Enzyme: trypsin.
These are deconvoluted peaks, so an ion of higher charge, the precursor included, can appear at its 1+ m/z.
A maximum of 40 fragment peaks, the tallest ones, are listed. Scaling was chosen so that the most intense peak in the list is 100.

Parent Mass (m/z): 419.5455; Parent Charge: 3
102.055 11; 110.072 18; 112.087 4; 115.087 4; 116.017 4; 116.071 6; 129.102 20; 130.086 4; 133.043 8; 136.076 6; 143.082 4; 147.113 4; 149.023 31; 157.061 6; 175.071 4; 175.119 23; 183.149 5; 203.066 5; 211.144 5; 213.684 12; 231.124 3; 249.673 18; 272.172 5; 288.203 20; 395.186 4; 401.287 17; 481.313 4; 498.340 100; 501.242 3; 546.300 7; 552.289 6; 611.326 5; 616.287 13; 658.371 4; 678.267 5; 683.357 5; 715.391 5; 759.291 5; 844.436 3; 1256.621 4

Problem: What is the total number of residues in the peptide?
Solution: It has 10 residues.

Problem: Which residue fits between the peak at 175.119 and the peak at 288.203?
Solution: Gap: 113.084 | Match: leucine or isoleucine (L/I) | Residue mass: 113.084

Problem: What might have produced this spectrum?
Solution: M[Oxidation]KHEGC[Carbamidomethyl]PLIR - confident, 98%

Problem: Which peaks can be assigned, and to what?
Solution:
175.12  y1
288.20  y2
401.29  y3
498.34  y4
249.67  y4(2+)
658.37  y5
715.39  y6
844.44  y7
759.29  b6
481.31  y4-NH3
395.19  b3-H2O
1256.62  prec
183.15  internal PL-CO
211.14  internal PL
102.06  E immonium
110.07  H immonium
112.09  R-NH3 immonium
133.04  C(cam) immonium

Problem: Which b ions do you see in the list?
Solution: b6.

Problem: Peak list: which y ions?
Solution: y1, y2, y3, y4, y5, y6 and y7.